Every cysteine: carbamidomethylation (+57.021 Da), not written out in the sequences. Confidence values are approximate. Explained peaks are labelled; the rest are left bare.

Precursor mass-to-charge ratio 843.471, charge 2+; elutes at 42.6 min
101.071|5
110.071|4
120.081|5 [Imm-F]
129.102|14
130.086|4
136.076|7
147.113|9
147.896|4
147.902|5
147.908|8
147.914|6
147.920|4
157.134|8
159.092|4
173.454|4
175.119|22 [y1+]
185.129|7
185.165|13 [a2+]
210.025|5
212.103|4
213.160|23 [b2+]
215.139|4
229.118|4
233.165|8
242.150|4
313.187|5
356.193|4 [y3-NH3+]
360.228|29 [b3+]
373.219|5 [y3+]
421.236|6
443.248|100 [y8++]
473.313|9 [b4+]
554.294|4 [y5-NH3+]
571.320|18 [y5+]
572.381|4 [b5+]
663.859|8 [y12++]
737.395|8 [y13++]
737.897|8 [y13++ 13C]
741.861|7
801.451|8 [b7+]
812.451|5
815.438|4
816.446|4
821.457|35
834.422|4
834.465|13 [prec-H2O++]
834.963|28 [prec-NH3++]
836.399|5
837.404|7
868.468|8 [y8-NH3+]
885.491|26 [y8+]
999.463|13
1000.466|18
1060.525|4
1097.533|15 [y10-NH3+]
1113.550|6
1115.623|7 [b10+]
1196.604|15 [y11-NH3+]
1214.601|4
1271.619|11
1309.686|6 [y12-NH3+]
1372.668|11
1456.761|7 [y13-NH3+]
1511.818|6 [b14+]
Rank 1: IVFIVNDGTRPTPTR
Confidence: 0.99
Other contenders: none
Mods: none
Theoretical neutral mass: 1684.9261 Da
Share of listed intensity explained: 60%
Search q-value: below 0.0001
Protein: LarA-like N-terminal domain-containing protein (SMUL_1678, A0AA86ALC2)
Protein positions: 63-77
Organism: Sulfurospirillum multivorans
Precursor neutral mass: 1684.927 Da

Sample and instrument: Species listed for the study: Sulfurospirillum multivorans and Sulfurospirillum cavolei NBRC 109482. Conditions of this sample: material: cells; extract: crude extract, short SDS gel cleanup. Enzyme: trypsin. The instrument in this experiment was Orbitrap Fusion; ions were fragmented by HCD.